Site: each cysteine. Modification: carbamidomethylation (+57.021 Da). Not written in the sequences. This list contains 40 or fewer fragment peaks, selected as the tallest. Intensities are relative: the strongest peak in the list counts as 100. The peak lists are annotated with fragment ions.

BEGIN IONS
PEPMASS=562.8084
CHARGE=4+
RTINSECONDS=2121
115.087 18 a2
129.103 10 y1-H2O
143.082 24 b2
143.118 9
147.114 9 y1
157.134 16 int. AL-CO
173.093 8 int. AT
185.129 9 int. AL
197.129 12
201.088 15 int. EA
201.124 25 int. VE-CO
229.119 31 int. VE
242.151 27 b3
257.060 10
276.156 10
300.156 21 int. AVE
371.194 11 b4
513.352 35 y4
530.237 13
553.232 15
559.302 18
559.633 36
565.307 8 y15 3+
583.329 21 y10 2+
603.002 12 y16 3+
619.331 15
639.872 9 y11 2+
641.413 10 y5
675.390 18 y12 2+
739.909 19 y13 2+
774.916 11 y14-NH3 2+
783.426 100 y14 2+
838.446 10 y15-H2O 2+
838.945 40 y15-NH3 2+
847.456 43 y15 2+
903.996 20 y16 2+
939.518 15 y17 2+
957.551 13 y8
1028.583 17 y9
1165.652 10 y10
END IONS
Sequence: AAVEALQSQ(deam)ALHATSQQPLRK
Posterior probability: 0.99
Other contenders: none found
Mods: deamidation on Q9; Elemental formula: C96H162N30O32; Matched intensity: 82%; Protein: Septin-8 (SEPTIN8, Q92599); Residues: 403-423; Order taken from the database: T14-Q16, P18-R20

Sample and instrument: The sample derives from Homo sapiens. Peptides were generated by digestion with trypsin. Fragmentation type: HCD.